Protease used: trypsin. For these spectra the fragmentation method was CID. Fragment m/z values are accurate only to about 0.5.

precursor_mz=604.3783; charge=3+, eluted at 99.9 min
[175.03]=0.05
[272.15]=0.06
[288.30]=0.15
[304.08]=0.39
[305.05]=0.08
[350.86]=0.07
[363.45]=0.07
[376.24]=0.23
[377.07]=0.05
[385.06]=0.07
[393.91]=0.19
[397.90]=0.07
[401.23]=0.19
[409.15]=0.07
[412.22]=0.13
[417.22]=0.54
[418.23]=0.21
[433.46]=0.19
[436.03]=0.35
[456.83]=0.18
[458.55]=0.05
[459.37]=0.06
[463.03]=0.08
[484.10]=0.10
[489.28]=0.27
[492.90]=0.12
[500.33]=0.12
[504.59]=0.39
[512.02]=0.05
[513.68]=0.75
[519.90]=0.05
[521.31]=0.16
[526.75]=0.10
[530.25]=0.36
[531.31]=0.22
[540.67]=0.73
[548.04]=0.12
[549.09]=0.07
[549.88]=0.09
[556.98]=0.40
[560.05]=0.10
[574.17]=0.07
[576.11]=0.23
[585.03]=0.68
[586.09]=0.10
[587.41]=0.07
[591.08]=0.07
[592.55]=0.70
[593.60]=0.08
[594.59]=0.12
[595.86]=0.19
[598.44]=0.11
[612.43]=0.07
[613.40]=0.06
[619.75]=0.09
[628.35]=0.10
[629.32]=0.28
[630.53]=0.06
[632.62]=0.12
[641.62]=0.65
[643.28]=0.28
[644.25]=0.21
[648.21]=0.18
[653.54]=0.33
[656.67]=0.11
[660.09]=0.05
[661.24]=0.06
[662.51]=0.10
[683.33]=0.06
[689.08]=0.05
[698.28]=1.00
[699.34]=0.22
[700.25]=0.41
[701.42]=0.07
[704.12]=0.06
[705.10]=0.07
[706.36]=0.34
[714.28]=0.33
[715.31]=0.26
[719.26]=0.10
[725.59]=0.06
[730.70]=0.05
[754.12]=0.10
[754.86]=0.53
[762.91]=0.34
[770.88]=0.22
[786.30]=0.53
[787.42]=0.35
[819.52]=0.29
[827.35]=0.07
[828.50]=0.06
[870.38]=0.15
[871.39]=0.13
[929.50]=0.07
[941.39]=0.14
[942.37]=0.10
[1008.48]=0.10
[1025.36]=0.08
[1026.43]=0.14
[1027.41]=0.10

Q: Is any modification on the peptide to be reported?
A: Yes. To be listed: a TMT 6/10/11-plex tag on the N-terminus.

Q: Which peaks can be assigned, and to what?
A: y1 = 175.03 | y2 = 304.08 | y3 = 417.22 | y3 13C = 418.23 | b8 2+ = 492.90 | y9 2+ = 513.68 | y4 = 530.25 | y10 2+ = 556.98 | b10 2+ = 585.03 | y11 2+ = 592.55 | p-H2O 3+ = 598.44 | b4 = 628.35 | b11 2+ = 641.62 | y5 = 643.28 | b12 2+ = 698.28 | y6 = 714.28 | b13 2+ = 754.86 | b6 = 786.30 | y7 = 827.35

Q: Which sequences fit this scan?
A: {"[TMT6plex]-LLTAASPTIALLLER": "99%"}